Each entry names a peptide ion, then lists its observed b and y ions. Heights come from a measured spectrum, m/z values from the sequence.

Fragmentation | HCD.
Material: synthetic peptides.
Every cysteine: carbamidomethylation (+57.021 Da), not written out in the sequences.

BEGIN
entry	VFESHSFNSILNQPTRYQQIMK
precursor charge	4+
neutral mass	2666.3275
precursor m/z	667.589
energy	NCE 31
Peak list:
(147.113, 74) <y1>
(247.144, 17) <b2>
(278.153, 28) <y2>
(376.187, 13) <b3>
(582.813, 24) <y9^2+>
(646.843, 18) <y10^2+>
(647.354, 13) <y5>
(703.864, 60) <y11^2+>
(735.713, 17) <y18^3+>
(760.406, 100) <y12^2+>
(764.723, 16) <y19^3+>
(807.737, 36) <y20^3+>
(851.415, 46) <b15^2+>
(856.760, 44) <y21^3+>
(860.464, 32) <y14^2+>
(917.486, 20) <y15^2+>
(991.020, 13) <y16^2+>
(1034.536, 27) <y17^2+>
(1164.619, 11) <y9>
END

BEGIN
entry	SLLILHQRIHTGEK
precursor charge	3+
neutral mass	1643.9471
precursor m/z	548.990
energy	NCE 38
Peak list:
(147.113, 36) <y1>
(201.123, 100) <b2>
(276.155, 6) <y2>
(314.207, 27) <b3>
(333.177, 25) <y3>
(434.225, 44) <y4>
(484.767, 9) <y8^2+>
(553.297, 67) <y9^2+>
(571.283, 15) <y5>
(606.372, 3) <b10^2+>
(609.839, 77) <y10^2+>
(666.381, 49) <y11^2+>
(684.367, 6) <y6>
(722.923, 66) <y12^2+>
(840.469, 15) <y7>
(968.527, 26) <y8>
(1105.586, 22) <y9>
(1218.670, 9) <y10>
(1331.754, 3) <y11>
END

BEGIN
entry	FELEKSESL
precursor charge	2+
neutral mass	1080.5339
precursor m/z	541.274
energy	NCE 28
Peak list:
(132.102, 11) <y1>
(219.134, 16) <y2>
(277.118, 79) <b2>
(348.177, 1) <y3>
(390.202, 6) <b3>
(403.219, 4) <y7^2+>
(432.211, 3) <b7^2+>
(435.209, 2) <y4>
(475.727, 2) <b8^2+>
(519.245, 3) <b4>
(563.304, 19) <y5>
(647.340, 1) <b5>
(692.346, 29) <y6>
(734.372, 2) <b6>
(805.430, 100) <y7>
(863.415, 7) <b7>
(934.473, 20) <y8>
(950.447, 9) <b8>
END

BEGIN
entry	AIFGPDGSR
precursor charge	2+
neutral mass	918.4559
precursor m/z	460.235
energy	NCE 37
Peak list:
(175.119, 20) <y1>
(185.128, 32) <b2>
(262.151, 3) <y2>
(266.130, 49) <y5^2+>
(294.640, 5) <y6^2+>
(319.172, 100) <y3>
(332.197, 1) <b3>
(389.218, 1) <b4>
(434.199, 24) <y4>
(531.252, 40) <y5>
(588.274, 91) <y6>
(735.342, 95) <y7>
(848.426, 1) <y8>
END

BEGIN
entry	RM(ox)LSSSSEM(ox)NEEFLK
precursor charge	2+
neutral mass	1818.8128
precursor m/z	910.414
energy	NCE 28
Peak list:
(147.113, 92) <y1>
(260.197, 92) <y2>
(304.144, 9) <b2>
(407.265, 100) <y3>
(417.228, 14) <b3>
(536.308, 38) <y4>
(578.242, 23) <b10^2+>
(591.292, 24) <b5>
(642.763, 53) <b11^2+>
(665.350, 7) <y5>
(678.324, 15) <b6>
(707.285, 74) <b12^2+>
(765.356, 11) <b7>
(780.819, 18) <b13^2+>
(894.399, 54) <b8>
(926.429, 15) <y7>
(1041.434, 27) <b9>
(1155.477, 11) <b10>
(1284.520, 14) <b11>
(1413.562, 47) <b12>
(1560.630, 28) <b13>
(1673.715, 26) <b14>
END

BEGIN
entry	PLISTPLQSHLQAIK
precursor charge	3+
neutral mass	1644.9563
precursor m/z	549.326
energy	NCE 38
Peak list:
(147.113, 27) <y1>
(211.144, 100) <b2>
(260.197, 11) <y2>
(324.228, 10) <b3>
(331.234, 11) <y3>
(411.260, 3) <b4>
(459.293, 11) <y4>
(462.767, 2) <y8^2+>
(512.308, 8) <b5>
(519.309, 7) <y9^2+>
(567.835, 32) <y10^2+>
(572.377, 17) <y5>
(609.361, 5) <b6>
(618.359, 3) <y11^2+>
(709.436, 13) <y6>
(750.433, 2) <b14^2+>
(796.468, 26) <y7>
(924.526, 25) <y8>
(1037.610, 12) <y9>
(1134.663, 24) <y10>
(1322.743, 3) <y12>
END

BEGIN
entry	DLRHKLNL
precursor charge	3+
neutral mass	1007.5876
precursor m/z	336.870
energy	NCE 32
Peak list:
(132.102, 56) <y1>
(229.118, 16) <b2>
(246.145, 7) <y2>
(261.643, 21) <b4^2+>
(325.690, 100) <b5^2+>
(359.229, 23) <y3>
(382.232, 88) <b6^2+>
(385.219, 96) <b3>
(390.746, 7) <y6^2+>
(439.254, 15) <b7^2+>
(487.324, 4) <y4>
(522.278, 88) <b4>
(624.383, 3) <y5>
(650.373, 51) <b5>
(763.457, 20) <b6>
END

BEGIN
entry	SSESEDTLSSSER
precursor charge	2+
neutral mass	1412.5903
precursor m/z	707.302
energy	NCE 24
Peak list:
(175.071, 22) <b2>
(175.119, 6) <y1>
(304.114, 27) <b3>
(391.146, 15) <b4>
(391.194, 12) <y3>
(478.226, 38) <y4>
(520.189, 13) <b5>
(565.258, 100) <y5>
(620.270, 19) <y11^2+>
(635.216, 9) <b6>
(663.786, 8) <y12^2+>
(678.342, 41) <y6>
(736.263, 13) <b7>
(779.389, 37) <y7>
(849.347, 11) <b8>
(894.416, 76) <y8>
(1023.459, 42) <y9>
(1110.491, 69) <y10>
(1239.534, 11) <y11>
END

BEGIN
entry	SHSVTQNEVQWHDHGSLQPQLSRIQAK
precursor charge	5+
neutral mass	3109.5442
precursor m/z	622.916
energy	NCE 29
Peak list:
(147.113, 7) <y1>
(218.150, 8) <y2>
(225.098, 57) <b2>
(256.627, 6) <b5^2+>
(312.130, 14) <b3>
(320.656, 4) <b6^2+>
(346.208, 3) <y3>
(347.545, 2) <y9^3+>
(377.678, 14) <b7^2+>
(408.259, 2) <y7^2+>
(411.199, 29) <b4>
(442.199, 28) <b8^2+>
(459.293, 3) <y4>
(491.733, 2) <b9^2+>
(512.246, 34) <b5>
(520.814, 84) <y9^2+>
(521.630, 7) <y14^3+>
(559.973, 3) <y15^3+>
(584.844, 9) <y10^2+>
(605.659, 26) <y16^3+>
(615.394, 2) <y5>
(640.305, 35) <b6>
(648.298, 3) <b17^3+>
(667.685, 58) <y17^3+>
(684.902, 3) <y12^2+>
(690.984, 4) <b18^3+>
(702.426, 10) <y6>
(710.371, 65) <y18^3+>
(713.412, 14) <y13^2+>
(717.331, 3) <b12^2+>
(743.394, 100) <y19^3+>
(754.348, 29) <b7>
(781.942, 19) <y14^2+>
(786.409, 26) <y20^3+>
(815.510, 10) <y7>
(824.423, 34) <y21^3+>
(839.455, 11) <y15^2+>
(883.390, 27) <b8>
(907.985, 12) <y16^2+>
(943.568, 4) <y8>
(982.459, 4) <b9>
(1001.024, 6) <y17^2+>
(1040.621, 41) <y9>
(1065.054, 4) <y18^2+>
(1168.680, 2) <y10>
END

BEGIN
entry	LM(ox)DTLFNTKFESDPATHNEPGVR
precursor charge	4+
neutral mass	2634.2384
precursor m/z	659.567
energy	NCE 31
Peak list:
(175.119, 8) <y1>
(261.127, 13) <b2>
(270.140, 2) <y7^3+>
(376.154, 5) <b3>
(404.707, 13) <y7^2+>
(428.262, 21) <y4>
(455.230, 14) <y8^2+>
(477.201, 5) <b4>
(490.749, 5) <y9^2+>
(539.275, 100) <y10^2+>
(540.773, 6) <b9^2+>
(557.304, 7) <y5>
(590.285, 3) <b5>
(596.789, 2) <y11^2+>
(633.638, 3) <y17^3+>
(640.305, 7) <y12^2+>
(671.347, 19) <y6>
(682.661, 9) <y18^3+>
(704.826, 5) <y13^2+>
(720.355, 10) <y19^3+>
(737.354, 2) <b6>
(778.360, 20) <y14^2+>
(779.858, 5) <b13^2+>
(792.380, 35) <y21^3+>
(808.406, 13) <y7>
(841.392, 12) <y22^3+>
(842.408, 12) <y15^2+>
(892.932, 3) <y16^2+>
(909.454, 6) <y8>
(1023.487, 3) <y18^2+>
(1077.544, 4) <y10>
END

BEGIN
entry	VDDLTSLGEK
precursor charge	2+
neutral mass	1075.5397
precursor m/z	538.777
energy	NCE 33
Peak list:
(147.113, 26) <y1>
(215.103, 47) <b2>
(276.155, 7) <y2>
(330.130, 65) <b3>
(333.177, 44) <y3>
(443.214, 1) <b4>
(446.261, 25) <y4>
(533.293, 44) <y5>
(544.261, 1) <b5>
(634.341, 100) <y6>
(747.425, 40) <y7>
(862.452, 95) <y8>
(977.479, 98) <y9>
END